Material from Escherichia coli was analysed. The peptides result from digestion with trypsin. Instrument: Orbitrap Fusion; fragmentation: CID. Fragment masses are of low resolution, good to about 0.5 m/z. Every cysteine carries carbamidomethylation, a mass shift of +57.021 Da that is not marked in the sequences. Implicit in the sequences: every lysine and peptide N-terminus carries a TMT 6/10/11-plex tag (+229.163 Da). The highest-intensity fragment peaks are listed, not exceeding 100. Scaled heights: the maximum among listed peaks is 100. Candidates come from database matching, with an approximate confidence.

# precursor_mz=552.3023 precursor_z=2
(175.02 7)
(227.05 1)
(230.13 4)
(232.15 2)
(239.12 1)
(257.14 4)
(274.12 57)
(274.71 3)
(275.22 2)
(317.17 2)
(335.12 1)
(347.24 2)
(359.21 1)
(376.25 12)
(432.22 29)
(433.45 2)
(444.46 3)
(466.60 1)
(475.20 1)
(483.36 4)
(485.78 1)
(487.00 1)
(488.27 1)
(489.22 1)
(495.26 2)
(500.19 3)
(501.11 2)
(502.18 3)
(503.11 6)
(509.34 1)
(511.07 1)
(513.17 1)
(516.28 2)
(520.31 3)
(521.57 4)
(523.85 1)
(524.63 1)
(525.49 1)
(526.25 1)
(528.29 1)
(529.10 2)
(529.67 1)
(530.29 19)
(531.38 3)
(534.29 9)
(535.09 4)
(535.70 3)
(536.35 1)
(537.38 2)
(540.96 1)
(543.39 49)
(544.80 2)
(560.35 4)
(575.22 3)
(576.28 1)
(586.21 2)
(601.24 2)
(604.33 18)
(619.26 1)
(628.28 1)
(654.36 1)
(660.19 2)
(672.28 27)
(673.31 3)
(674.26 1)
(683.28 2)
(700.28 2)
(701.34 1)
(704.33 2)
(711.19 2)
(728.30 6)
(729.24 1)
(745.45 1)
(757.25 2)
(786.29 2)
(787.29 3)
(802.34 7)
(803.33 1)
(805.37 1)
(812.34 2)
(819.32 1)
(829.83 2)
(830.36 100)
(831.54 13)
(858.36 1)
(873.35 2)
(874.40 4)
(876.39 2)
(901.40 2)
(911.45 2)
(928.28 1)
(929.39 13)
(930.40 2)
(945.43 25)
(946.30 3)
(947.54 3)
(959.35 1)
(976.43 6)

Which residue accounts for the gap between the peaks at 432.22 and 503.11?
Subtraction gives 70.89, which matches the residue mass of alanine (A) (71.04).

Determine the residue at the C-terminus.
R = arginine.

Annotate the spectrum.
175.02 y(1) +R, 274.12 y(2) +V, 500.19 y(4) +PE, 672.28 y(6) +AT, 787.29 y(7) +D, 432.22 b(2) +SD, 503.11 b(3) +A, 604.33 b(4) +T, 830.36 b(6) +PE, 929.39 b(7) +V, 257.14 y(2)-NH3, 812.34 b(6)-H2O, 802.34 a(6), 543.39 precursor-H2O²⁺, 831.54 b(6) M+1, 930.40 b(7) M+1

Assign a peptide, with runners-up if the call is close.
SDATPEVR
Match confidence: high, 99%

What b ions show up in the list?
b2, b3, b4, b6 and b7.

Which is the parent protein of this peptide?
Probable pyruvate-flavodoxin oxidoreductase (ydbK, P52647), residues 918 to 925.

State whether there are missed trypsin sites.
It has none.